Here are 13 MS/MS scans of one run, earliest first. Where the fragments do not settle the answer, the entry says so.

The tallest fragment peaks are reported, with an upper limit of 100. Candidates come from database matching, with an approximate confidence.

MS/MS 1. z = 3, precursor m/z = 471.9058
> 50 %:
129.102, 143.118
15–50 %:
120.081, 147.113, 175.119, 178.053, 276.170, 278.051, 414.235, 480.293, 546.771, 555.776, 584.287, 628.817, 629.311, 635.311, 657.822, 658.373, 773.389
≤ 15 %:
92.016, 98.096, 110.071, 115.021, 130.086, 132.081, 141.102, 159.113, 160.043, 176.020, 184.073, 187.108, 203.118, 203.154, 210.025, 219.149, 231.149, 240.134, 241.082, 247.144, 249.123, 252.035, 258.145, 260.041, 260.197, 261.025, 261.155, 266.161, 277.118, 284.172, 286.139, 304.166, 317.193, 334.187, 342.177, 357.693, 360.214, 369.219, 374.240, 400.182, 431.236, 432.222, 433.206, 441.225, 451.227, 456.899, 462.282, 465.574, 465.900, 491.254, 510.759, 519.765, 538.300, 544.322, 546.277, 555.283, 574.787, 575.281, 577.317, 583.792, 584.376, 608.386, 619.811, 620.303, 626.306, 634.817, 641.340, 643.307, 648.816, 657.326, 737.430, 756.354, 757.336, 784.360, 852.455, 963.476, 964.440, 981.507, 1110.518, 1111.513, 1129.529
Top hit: no reliable match
Observed mass: 1412.696 Da

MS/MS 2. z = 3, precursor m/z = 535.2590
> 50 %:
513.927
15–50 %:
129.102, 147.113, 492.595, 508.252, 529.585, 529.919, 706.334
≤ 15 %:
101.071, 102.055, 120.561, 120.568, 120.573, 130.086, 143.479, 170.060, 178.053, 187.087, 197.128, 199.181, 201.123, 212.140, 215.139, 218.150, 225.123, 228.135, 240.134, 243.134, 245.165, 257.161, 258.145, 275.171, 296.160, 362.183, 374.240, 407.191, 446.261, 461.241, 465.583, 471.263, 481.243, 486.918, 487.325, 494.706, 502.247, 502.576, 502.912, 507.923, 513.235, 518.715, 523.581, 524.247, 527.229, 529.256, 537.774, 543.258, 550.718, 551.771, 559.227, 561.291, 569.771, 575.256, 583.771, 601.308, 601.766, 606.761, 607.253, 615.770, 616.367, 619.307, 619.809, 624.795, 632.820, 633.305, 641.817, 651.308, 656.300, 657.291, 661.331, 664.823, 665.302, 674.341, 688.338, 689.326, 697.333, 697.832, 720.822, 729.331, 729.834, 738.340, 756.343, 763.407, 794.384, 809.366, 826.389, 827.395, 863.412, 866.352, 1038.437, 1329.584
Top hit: KM(ox)DRMFM(diox)ELVQK
Match probability: 40%
Close rivals: KMDRM(diox)FM(ox)ELVQK - 30%; KM(ox)DRM(diox)FMELVQK - 20%
Localization is not certain.
Observed mass: 1602.755 Da
Labelled peaks under the best match: parent-CH4SO+++ = 513.927, y1-H2O = 129.102, parent-NH3+++ iso1 = 529.919, parent-NH3+++ = 529.585, y11-CH4SO++ = 706.334, y1 = 147.113, b9++ = 615.770, y11++ = 738.340, b10++ = 665.302, y1-NH3 = 130.086, y2-NH3 = 258.145, b8++ = 559.227, b11++ iso1 = 729.834, b11++ = 729.331, y2-H2O = 257.161, y10++ = 664.823, y2 = 275.171, b9-NH3++ = 607.253, y8++ = 529.256, immonium Q = 101.071, b8-NH3++ = 550.718, y3 = 374.240, immonium E = 102.055, y4 = 487.325, y5 = 616.367, b2-CH4SO = 212.140, b10-H2O++ = 656.300, b11-NH3++ = 720.822, b7++ = 494.706, b9-H2O++ = 606.761

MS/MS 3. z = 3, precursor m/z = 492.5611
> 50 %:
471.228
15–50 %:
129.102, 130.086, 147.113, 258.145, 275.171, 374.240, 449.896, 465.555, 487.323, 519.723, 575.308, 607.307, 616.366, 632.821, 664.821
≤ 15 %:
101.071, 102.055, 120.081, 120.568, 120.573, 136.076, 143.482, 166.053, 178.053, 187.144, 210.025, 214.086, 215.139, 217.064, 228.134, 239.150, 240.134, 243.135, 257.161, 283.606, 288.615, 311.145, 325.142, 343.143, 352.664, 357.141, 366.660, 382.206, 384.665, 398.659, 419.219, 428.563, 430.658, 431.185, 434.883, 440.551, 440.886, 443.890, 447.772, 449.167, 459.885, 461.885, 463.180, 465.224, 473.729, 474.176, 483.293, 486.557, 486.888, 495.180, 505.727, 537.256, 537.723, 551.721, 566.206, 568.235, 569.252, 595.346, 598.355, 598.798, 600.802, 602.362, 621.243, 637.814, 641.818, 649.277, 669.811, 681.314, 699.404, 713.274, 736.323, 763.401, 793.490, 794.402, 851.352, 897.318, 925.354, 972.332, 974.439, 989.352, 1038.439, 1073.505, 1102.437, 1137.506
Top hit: MDRM(diox)FM(ox)ELVQK
Match probability: 60%
Close rivals: M(diox)DRMFM(ox)ELVQK - 30%
Localization is not certain.
Observed mass: 1474.661 Da
Labelled peaks under the best match: parent-CH4SO+++ = 471.228, y5 = 616.366, y1-H2O = 129.102, y1 = 147.113, y3 = 374.240, y2-NH3 = 258.145, y4 = 487.323, y2 = 275.171, y1-NH3 = 130.086, y2-H2O = 257.161, immonium F = 120.081, b7++ = 495.180, parent-NH3+++ = 486.888, y6 = 763.401, immonium Q = 101.071, y5-H2O = 598.355, b6++ = 430.658, b8++ = 551.721, b5 = 713.274, b7 = 989.352, b7-CH4SO = 925.354, immonium E = 102.055, b5++ = 357.141, b8 = 1102.437, parent-H2O+++ = 486.557, y6-CH4SO = 699.404, b7-NH3 = 972.332, b8-CH4SO = 1038.439, y6++ = 382.206, b4++ = 283.606, b9-CH4SO = 1137.506, y8++ = 537.256, b4 = 566.206, y8 = 1073.505

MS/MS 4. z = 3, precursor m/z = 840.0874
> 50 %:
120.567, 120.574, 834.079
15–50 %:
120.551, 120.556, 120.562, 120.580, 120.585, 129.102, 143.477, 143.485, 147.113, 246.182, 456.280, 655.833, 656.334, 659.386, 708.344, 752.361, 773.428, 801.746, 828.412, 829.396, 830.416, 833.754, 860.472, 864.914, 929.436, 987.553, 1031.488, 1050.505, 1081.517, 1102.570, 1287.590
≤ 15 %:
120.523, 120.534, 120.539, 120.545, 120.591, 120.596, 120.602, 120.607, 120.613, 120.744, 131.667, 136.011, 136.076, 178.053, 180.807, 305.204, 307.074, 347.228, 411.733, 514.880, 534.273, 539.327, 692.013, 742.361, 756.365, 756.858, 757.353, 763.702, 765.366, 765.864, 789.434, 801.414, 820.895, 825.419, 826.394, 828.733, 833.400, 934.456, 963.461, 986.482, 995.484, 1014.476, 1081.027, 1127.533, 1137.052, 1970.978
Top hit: DLKVHSEEYEK(cm)NQAEIEATVK
Match probability: 35%
Close rivals: other - 65%
Observed mass: 2517.240 Da
Labelled peaks: parent-H2O+++ = 834.079, y20+++ = 801.746, y10 = 1102.570, y1-H2O = 129.102, y8 = 860.472, y18++ = 1081.517, y1 = 147.113, y2 = 246.182, b4 = 456.280, y7 = 789.434, y16++ = 963.461, b16++ = 986.482, b12++ = 765.864, b19++ = 1137.052, b13-H2O++ = 820.895, immonium Y = 136.076, b12-NH3++ = 757.353, b12-H2O++ = 756.858, y3 = 347.228

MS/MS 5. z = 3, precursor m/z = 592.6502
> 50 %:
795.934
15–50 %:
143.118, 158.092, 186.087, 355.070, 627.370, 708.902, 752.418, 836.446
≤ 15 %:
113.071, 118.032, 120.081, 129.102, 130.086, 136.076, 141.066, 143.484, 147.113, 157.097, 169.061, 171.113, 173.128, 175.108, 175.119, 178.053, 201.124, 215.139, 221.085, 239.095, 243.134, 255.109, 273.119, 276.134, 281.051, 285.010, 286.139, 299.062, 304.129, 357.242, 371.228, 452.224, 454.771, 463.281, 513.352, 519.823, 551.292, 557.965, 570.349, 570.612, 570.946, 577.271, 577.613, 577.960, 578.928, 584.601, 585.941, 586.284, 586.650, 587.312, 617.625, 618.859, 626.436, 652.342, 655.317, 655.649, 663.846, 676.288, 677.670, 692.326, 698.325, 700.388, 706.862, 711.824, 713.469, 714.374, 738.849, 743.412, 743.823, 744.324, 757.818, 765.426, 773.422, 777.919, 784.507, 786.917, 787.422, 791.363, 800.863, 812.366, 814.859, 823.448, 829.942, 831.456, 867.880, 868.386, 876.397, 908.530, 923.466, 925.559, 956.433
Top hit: NASSYNTLPDVK(ac)LRR
Match probability: 85%
Close rivals: other - 15%
Modifications: acetylation on K12
Cleavages seen: 10 of 14
Observed mass: 1774.929 Da
Labelled peaks: y13++ = 795.934, y12++ = 752.418, a2 = 158.092, y11++ = 708.902, y10++ = 627.370, immonium K(ac) = 143.118, b2 = 186.087, immonium Y = 136.076, y9++ = 570.349, y7-NH3 = 908.530, y14++ = 831.456, y1 = 175.119, parent-H2O+++ = 586.650, y7++ = 463.281, y5++ = 357.242, y8++ = 519.823, TL internal = 215.139, y13-NH3++ = 787.422, y10-NH3++ = 618.859, b2-NH3 = 169.061, b3-H2O = 255.109, b3 = 273.119, y12-H2O++ = 743.412, y7 = 925.559, y11-NH3++ = 700.388, y7-NH3++ = 454.771

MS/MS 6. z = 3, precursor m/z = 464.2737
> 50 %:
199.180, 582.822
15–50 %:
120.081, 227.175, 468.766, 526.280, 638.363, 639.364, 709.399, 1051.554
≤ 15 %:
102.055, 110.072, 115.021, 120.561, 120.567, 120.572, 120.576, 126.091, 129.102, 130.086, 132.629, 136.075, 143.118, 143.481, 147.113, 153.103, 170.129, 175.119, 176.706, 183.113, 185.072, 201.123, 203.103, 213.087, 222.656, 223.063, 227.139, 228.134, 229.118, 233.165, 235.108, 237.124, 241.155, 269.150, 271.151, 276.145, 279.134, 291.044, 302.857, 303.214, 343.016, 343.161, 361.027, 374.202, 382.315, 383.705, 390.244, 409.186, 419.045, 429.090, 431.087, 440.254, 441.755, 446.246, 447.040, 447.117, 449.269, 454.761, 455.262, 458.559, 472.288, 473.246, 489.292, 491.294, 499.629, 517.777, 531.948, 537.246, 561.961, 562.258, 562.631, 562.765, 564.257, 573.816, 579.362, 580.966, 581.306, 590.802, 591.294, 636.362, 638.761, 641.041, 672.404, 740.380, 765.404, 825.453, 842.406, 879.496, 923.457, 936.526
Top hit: ILIDGK(ac)AFTSRK
Match probability: 90%
Close rivals: none close
Modifications: acetylation on K6
Cleavages seen: 11 of 11
Observed mass: 1389.799 Da
Labelled peaks: y10++ = 582.822, a2 = 199.180, y11++ = 639.364, y9++ = 526.280, y6 = 709.399, b2 = 227.175, y8++ = 468.766, y5 = 638.363, y9 = 1051.554, immonium F = 120.081, immonium K(ac) = 143.118, ID-CO internal = 201.123, y4 = 491.294, y1-H2O = 129.102, immonium K(ac)-NH3 = 126.091, y8 = 936.526, DGK(ac) internal = 343.161, y1-NH3 = 130.086, y10-H2O++ = 573.816, GK(ac) internal = 228.134, y2 = 303.214, y3 = 390.244, ID internal = 229.118, y1 = 147.113, b8-H2O++ = 441.755, y7++ = 440.254

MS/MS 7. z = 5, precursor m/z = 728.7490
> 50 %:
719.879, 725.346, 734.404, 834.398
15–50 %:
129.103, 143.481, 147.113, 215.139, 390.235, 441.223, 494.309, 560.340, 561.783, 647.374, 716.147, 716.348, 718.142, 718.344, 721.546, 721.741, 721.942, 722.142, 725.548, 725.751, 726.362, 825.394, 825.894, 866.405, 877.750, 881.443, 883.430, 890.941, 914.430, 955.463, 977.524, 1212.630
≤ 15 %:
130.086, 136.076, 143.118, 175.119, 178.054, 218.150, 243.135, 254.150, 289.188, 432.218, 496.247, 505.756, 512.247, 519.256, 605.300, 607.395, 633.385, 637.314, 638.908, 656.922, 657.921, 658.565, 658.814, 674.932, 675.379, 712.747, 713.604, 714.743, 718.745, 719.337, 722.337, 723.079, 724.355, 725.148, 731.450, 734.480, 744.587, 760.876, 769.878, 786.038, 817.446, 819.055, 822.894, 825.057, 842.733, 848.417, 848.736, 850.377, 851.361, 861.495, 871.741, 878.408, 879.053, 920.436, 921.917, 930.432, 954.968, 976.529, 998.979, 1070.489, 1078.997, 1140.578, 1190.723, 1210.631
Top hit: GTIANDKGEHVSIESEIQSC(cam)KSTASQ(deam)M(ox)SSGITAAK
Match probability: 50%
Close rivals: GTIANDKGEHVSIESEIQ(deam)SC(cam)KSTASQM(ox)SSGITAAK - 35%; other - 15%
Localization is not certain.
Observed mass: 3638.709 Da
Labelled peaks under the best match: y8 = 734.404, b16++ = 834.398, parent-NH3^5 = 725.346, y7 = 647.374, parent-NH3^5 iso1 = 725.548, y6 = 560.340, y9 = 881.443, b17++ = 890.941, b16-NH3++ = 825.894, b14++ = 726.362, y9++ = 441.223, b18++ iso1 = 955.463, y4 = 390.235, b11++ = 561.783, parent-NH3^5 iso2 = 725.751, b16-H2O++ = 825.394, y1-H2O = 129.103, y1 = 147.113, y17++ = 866.405, TI internal = 215.139, parent-H2O^5 = 725.148, b12++ = 605.300, b26+++ = 920.436, b18++ = 954.968, b3-H2O = 254.150, b10++ = 512.247, y18-NH3++ = 921.917, IE internal = 243.135, b20+++ = 719.337, y2 = 218.150, b24+++ = 848.417, b15++ = 769.878, y9-CH4SO = 817.446, y18++ = 930.432, b15-H2O++ = 760.876, y3 = 289.188, y1-NH3 = 130.086, y9-H2O++ = 432.218

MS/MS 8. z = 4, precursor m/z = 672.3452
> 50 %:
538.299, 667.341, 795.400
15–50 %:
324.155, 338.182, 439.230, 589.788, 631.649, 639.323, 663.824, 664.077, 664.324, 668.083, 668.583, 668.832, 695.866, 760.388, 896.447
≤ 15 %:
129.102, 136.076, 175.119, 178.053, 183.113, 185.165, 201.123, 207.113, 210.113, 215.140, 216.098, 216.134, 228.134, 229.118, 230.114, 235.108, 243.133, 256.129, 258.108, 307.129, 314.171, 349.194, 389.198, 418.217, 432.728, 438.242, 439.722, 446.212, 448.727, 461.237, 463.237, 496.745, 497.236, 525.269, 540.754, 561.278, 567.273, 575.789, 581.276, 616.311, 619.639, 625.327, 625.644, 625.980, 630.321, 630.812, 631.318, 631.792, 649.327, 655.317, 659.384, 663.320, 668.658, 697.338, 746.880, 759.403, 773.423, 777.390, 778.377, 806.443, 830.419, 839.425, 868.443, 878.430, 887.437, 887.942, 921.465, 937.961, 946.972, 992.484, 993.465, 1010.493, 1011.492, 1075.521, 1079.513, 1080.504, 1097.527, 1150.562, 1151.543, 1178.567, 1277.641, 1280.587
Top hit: unknown
Observed mass: 2685.352 Da

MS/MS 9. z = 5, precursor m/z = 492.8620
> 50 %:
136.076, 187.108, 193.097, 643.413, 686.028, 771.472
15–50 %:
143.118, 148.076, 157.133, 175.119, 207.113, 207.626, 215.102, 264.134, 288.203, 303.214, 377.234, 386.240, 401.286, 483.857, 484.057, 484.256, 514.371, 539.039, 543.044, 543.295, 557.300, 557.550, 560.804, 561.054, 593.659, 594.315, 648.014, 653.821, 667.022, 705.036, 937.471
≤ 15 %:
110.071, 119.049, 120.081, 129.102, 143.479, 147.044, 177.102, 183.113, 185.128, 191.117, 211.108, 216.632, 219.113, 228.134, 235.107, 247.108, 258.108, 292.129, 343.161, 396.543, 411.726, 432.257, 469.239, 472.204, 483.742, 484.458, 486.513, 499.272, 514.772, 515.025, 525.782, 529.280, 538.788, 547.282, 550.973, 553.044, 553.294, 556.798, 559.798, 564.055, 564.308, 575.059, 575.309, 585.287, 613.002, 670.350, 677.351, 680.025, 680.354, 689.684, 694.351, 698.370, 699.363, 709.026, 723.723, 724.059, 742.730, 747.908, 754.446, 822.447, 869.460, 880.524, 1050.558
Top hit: (cam)-YALNYQRPPLHIDKFDEKR
Match probability: 60%
Close rivals: other - 40%
Observed mass: 2459.274 Da
Labelled peaks: a1 = 193.097, immonium Y = 136.076, y16+++ = 686.028, y15+++ = 648.014, a2 = 264.134, y1 = 175.119, y3-H2O++ = 207.626, y14+++ = 593.659, y7 = 937.471, y9++ = 594.315, y2 = 303.214, y8++ = 525.782, y5 = 694.351, y17+++ iso1 = 724.059, immonium H = 110.071, y3 = 432.257, b2 = 292.129, y6 = 822.447, y7++ = 469.239, y3++ = 216.632, y4 = 547.282, immonium F = 120.081, y13+++ = 550.973, y6++ = 411.726, y9+++ = 396.543, y8 = 1050.558, y12++ = 747.908, y17+++ = 723.723, b7++ = 483.742

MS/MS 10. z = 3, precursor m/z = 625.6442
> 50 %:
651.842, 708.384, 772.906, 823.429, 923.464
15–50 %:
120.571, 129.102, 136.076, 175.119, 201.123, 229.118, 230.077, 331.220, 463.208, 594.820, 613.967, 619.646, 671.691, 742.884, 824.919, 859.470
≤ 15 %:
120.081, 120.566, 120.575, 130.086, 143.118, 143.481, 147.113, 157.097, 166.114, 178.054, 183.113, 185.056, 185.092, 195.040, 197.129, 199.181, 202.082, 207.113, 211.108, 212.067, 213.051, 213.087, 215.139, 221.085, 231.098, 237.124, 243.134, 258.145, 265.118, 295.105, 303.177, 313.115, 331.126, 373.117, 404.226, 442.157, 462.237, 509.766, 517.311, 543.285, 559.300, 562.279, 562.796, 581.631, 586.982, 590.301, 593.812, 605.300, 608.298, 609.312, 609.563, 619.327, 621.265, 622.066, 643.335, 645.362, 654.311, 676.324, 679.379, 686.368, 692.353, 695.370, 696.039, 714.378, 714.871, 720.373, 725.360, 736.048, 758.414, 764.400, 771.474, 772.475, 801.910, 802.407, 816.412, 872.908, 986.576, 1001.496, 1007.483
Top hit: DNTELNAVT(fo)TELQDRK
Match probability: 40%
Close rivals: DNTELNAVTT(fo)ELQDRK - 40%; other - 20%
Localization is not certain.
Observed mass: 1873.911 Da
Labelled peaks under the best match: y12++ = 708.384, y14++ = 823.429, y11++ = 651.842, y13++ = 772.906, parent-H2O+++ = 619.646, b2 = 230.077, y1-H2O = 129.102, y10++ = 594.820, y9++ = 559.300, y8++ = 509.766, b2-NH3 = 213.051, b3-H2O = 313.115, y1 = 147.113, b4-H2O = 442.157, b3 = 331.126, a2 = 202.082, y1-NH3 = 130.086, y8-NH3 = 1001.496, b2-H2O = 212.067, y13-NH3++ = 764.400

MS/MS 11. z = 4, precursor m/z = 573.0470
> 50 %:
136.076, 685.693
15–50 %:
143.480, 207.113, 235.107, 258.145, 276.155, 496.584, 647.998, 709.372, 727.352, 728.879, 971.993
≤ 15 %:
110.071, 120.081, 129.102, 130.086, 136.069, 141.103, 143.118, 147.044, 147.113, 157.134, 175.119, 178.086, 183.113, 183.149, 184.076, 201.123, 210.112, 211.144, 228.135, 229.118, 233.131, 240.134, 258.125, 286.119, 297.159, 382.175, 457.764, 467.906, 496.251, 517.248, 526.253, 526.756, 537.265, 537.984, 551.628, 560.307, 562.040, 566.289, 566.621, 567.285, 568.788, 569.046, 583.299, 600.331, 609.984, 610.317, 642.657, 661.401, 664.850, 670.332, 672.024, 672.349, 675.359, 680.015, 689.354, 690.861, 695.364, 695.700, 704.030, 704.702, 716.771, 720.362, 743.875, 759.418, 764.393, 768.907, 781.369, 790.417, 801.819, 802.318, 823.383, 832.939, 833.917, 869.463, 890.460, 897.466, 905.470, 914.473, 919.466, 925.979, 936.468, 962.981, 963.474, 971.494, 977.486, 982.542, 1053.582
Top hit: YALNYQRPPLHIDK(ac)FDEK
Match probability: 85%
Close rivals: other - 15%
Modifications: acetylation on K14
Cleavages seen: 12 of 17
Observed mass: 2288.159 Da
Labelled peaks: immonium Y = 136.076, y16+++ = 685.693, a2 = 207.113, y17+++ = 709.372, y2 = 276.155, b2 = 235.107, y15++ iso1 = 971.993, y2-H2O = 258.145, y15+++ = 647.998, y15++ = 971.494, y7 = 936.468, y14++ = 914.473, y6 = 823.383, ID-CO internal = 201.123, y1-H2O = 129.102, immonium F = 120.081, y1 = 147.113, y14+++ iso1 = 610.317, immonium H = 110.071, y12++ = 768.907, y13++ = 832.939, parent-NH3++++ = 568.788, y1-NH3 = 130.086, y14+++ = 609.984, immonium K(ac) = 143.118, LN internal = 228.135, y8++ = 537.265, y11++ = 690.861, PL internal = 211.144, y15-NH3++ iso1 = 963.474, PL-CO internal = 183.149, ID internal = 229.118, y14-H2O++ = 905.470, y15-NH3++ = 962.981

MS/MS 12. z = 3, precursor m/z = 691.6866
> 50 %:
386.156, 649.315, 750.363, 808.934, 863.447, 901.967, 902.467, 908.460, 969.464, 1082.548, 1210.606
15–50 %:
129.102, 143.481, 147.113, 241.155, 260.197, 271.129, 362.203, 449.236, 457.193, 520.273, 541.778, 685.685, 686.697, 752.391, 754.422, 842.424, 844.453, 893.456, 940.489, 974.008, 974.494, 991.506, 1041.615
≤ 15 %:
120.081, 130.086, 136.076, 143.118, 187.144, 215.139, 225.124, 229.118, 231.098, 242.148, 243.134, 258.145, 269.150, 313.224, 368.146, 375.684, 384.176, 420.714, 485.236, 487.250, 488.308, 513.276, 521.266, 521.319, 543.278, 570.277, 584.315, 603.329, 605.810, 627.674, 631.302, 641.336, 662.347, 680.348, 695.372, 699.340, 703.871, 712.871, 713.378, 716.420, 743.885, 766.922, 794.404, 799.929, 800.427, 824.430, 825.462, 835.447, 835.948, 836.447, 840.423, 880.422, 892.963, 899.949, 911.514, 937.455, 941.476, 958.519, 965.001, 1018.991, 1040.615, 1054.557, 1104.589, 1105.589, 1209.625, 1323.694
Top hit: (fo)-ELDALNRELQLTEASSQK
Match probability: 85%
Close rivals: other - 15%
Modifications: formylation on the N-terminus
Cleavages seen: 16 of 17
Observed mass: 2072.038 Da
Labelled peaks: y7 = 750.363, y16++ iso1 = 902.467, y8 = 863.447, b8 = 969.464, b10 = 1210.606, y6 = 649.315, y14++ = 808.934, b3 = 386.156, y16++ = 901.967, b9 = 1082.548, y13++ = 752.391, y15++ = 844.453, y5 = 520.273, b4 = 457.193, y1-H2O = 129.102, b2 = 271.129, y9 = 991.506, y4 = 449.236, parent-H2O+++ = 685.685, y1 = 147.113, y3 = 362.203, y16-NH3++ = 893.456, b9++ = 541.778, b7 = 840.423, y13-NH3++ = 743.885, y9-H2O++ = 487.250, y14-NH3++ = 800.427, b10++ = 605.810, y1-NH3 = 130.086, b12++ iso1 = 713.378, y12++ = 695.372, b11 = 1323.694, y15-H2O++ iso2 = 836.447, LD internal = 229.118, a9 = 1054.557, LQ internal = 242.148, b3-H2O = 368.146, y14-H2O++ = 799.929, b12-H2O++ = 703.871, b11++ = 662.347, b5 = 570.277, y7++ = 375.684, LT internal = 215.139, b8++ = 485.236, y15-H2O++ iso1 = 835.948, y16-H2O++ = 892.963, y6-H2O = 631.302, TE internal = 231.098, LNRE internal = 513.276, b12++ = 712.871, b16++ = 899.949, b7++ = 420.714, y2-NH3 = 258.145, a2 = 243.134, y4++ = 225.124, y15-H2O++ = 835.447, y10 = 1104.589, LT-CO internal = 187.144

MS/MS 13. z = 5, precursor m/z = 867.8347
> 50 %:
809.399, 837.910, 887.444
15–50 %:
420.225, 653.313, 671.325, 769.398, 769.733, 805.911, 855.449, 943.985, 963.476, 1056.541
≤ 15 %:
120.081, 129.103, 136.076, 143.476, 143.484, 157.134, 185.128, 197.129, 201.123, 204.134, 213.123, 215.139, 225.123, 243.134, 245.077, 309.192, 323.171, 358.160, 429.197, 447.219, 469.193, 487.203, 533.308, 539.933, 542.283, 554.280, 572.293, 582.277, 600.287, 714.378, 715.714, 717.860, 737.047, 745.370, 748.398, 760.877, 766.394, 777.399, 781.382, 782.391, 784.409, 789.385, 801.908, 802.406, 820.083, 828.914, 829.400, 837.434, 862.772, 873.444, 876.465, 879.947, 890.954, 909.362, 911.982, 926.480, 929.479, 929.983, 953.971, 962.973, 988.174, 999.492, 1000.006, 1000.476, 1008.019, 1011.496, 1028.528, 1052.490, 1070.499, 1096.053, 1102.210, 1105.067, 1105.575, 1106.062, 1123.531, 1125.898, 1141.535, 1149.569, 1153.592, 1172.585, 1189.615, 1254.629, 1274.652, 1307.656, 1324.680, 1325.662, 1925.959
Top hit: no confident match
Observed mass: 4334.137 Da

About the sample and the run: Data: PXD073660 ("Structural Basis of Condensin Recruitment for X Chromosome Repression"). The biological source of the sample is Caenorhabditis elegans. Experimental condition: treatment: BS3 cross-linking; dose: 0.5 mM BS3; extract: in-gel trypsin digest of cross-linked bands. The proteins underwent trypsin digestion. Analysis was carried out on Orbitrap Ascend.